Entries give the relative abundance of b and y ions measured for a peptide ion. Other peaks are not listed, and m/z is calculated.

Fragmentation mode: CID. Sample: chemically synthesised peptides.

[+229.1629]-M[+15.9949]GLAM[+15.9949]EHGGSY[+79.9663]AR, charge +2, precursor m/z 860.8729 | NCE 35
246.156 1 y2
345.634 2 y6 2+
377.206 24 b1
434.227 5 b2
489.186 6 y3
516.246 2 b7 2+
544.757 1 b8 2+
547.311 24 b3
552.202 1 y9 2+
573.268 2 b9 2+
576.218 8 y4
587.721 4 y10 2+
618.348 23 b4
633.239 22 y5
644.263 2 y11 2+
672.774 10 y12 2+
690.261 60 y6
738.299 14 b11 2+
765.384 32 b5
773.817 16 b12 2+
827.320 100 y7
894.426 55 b6
956.362 16 y8
1031.485 43 b7
1088.507 18 b8
1103.398 18 y9
1145.528 4 b9
1174.435 24 y10
1232.560 4 b10
1287.519 4 y11
1344.540 27 y12
1475.590 3 b11
1546.627 14 b12

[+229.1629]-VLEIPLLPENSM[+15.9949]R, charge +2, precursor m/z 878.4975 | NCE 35
329.239 19 b1
442.323 17 b2
523.229 7 y4
571.365 94 b3
657.840 1 y11 2+
684.449 100 b4
749.325 23 y6
781.502 4 b5
862.409 5 y7
894.586 12 b6
975.493 2 y8
1007.670 38 b7
1072.546 88 y9
1185.630 20 y10
1233.766 10 b9
1314.672 9 y11
1347.808 1 b10
1427.756 15 y12
1581.876 2 b12

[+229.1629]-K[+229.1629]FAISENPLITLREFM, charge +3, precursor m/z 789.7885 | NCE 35
294.218 2 b1 2+
367.752 6 b2 2+
403.270 23 b3 2+
459.812 20 b4 2+
503.328 14 b5 2+
560.315 4 y9 2+
567.850 38 b6 2+
582.270 6 y4
587.428 2 b1
617.337 11 y10 2+
624.871 100 b7 2+
673.398 21 b8 2+
681.858 5 y11 2+
695.354 7 y5
725.374 2 y12 2+
729.940 48 b9 2+
734.497 8 b2
796.402 17 y6
805.534 4 b3
837.006 5 b11 2+
890.969 1 y15 2+
893.548 1 b12 2+
909.486 27 y7
918.618 6 b4
971.598 4 b13 2+
1005.650 3 b5
1022.570 10 y8
1036.119 6 b14 2+
1109.654 5 b15 2+
1119.623 38 y9
1134.692 5 b6
1233.666 9 y10
1248.735 10 b7
1345.788 1 b8
1362.709 2 y11
1449.741 5 y12
1562.825 2 y13

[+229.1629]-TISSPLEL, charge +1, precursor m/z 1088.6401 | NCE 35
331.218 17 b1
444.302 44 b2
471.281 6 y4
531.334 49 b3
558.313 2 y5
618.366 100 b4
715.419 3 b5
758.429 1 y7
828.503 27 b6
957.545 51 b7

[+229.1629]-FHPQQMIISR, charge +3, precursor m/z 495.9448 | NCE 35
175.119 2 y1
257.652 2 b2 2+
262.151 3 y2
306.179 2 b3 2+
370.208 21 b4 2+
375.235 6 y3
377.239 7 b1
434.237 12 b5 2+
438.242 2 y7 2+
488.319 12 y4
499.758 3 b6 2+
514.298 100 b2
555.298 1 y9 2+
556.300 5 b7 2+
612.842 2 b8 2+
619.360 15 y5
656.358 2 b9 2+
739.409 2 b4
747.418 31 y6
875.477 2 y7

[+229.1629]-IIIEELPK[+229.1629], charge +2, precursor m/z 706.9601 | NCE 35
343.254 32 b1
376.276 11 y1
456.338 39 b2
473.328 100 y2
569.422 27 b3
586.413 25 y3
715.455 13 y4
827.508 47 b5
844.498 28 y5
940.592 57 b6
957.582 33 y6
1037.644 1 b7
1070.666 36 y7

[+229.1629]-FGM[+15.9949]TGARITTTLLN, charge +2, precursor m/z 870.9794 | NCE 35
641.345 4 b10 2+
691.869 9 b11 2+
739.365 9 b5
748.411 61 b12 2+
804.953 100 b13 2+
1059.616 4 y10

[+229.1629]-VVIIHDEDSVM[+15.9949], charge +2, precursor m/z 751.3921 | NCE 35
265.122 2 y2
329.239 5 b1
352.154 2 y3
396.271 6 b5 2+
428.307 6 b2
453.784 14 b6 2+
518.305 21 b7 2+
541.391 14 b3
575.819 87 b8 2+
596.223 5 y5
619.335 100 b9 2+
654.475 65 b4
668.869 49 b10 2+
711.250 22 y6
791.534 17 b5
848.309 13 y7
906.561 13 b6
961.393 6 y8
1035.604 8 b7
1074.477 3 y9
1150.631 8 b8
1173.546 3 y10
1237.663 6 b9
1336.731 5 b10

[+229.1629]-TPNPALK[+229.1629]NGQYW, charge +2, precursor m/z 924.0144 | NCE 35
331.218 43 b1
368.160 4 y2
542.314 27 b3
590.876 19 b7 2+
639.366 9 b4
647.898 30 b8 2+
653.361 27 y9 2+
667.283 5 y5
676.409 18 b9 2+
710.403 17 b5
740.438 88 b10 2+
758.909 45 y11 2+
821.969 97 b11 2+
823.488 29 b6
1024.541 43 y6
1137.625 24 y7
1180.745 12 b7
1208.662 6 y8
1294.788 2 b8
1305.715 59 y9
1351.810 2 b9
1419.758 6 y10
1516.811 100 y11

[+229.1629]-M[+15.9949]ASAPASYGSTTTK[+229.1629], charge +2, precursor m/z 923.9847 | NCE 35
376.276 18 y1
377.206 13 b1
448.243 6 b2
477.323 9 y2
535.275 13 b3
572.806 2 y9 2+
578.371 15 y3
606.312 26 b4
621.332 4 y10 2+
656.851 5 y11 2+
679.419 10 y4
700.367 2 y12 2+
703.365 3 b5
735.885 3 y13 2+
766.451 10 y5
774.402 13 b6
823.472 34 y6
861.434 29 b7
986.536 14 y7
1024.497 9 b8
1073.568 17 y8
1081.519 5 b9
1144.605 5 y9
1168.551 5 b10
1241.657 100 y10
1269.598 2 b11
1312.695 19 y11
1370.646 3 b12
1399.727 13 y12
1470.764 15 y13
1471.694 17 b13

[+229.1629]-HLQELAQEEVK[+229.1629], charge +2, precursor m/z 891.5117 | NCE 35
367.229 59 b1
376.276 64 y1
425.753 3 b5 2+
461.271 1 b6 2+
475.344 51 y2
480.313 44 b2
587.829 2 y8 2+
589.822 4 b8 2+
604.387 45 y3
608.372 41 b3
654.343 3 b9 2+
703.878 2 b10 2+
708.401 1 y10 2+
733.429 47 y4
737.414 91 b4
850.498 83 b5
861.488 46 y5
921.536 54 b6
932.525 100 y6
1045.609 75 y7
1049.594 41 b7
1174.652 44 y8
1178.637 45 b8
1302.710 55 y9
1307.679 55 b9
1406.748 36 b10
1415.794 68 y10

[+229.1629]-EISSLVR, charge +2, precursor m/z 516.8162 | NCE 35
175.119 43 y1
274.187 3 y2
359.213 34 b1
387.271 4 y3
472.297 16 b2
474.303 8 y4
559.329 9 b3
561.336 18 y5
646.361 40 b4
674.420 42 y6
759.445 100 b5
858.513 80 b6

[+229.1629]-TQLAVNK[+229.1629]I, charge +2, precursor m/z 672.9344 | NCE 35
331.218 23 b1
387.258 2 y5 2+
459.276 54 b2
489.360 34 y2
572.361 59 b3
603.403 70 y3
607.387 100 b7 2+
643.398 71 b4
702.471 55 y4
742.466 46 b5
773.508 84 y5
856.509 23 b6
886.592 46 y6
1014.651 36 y7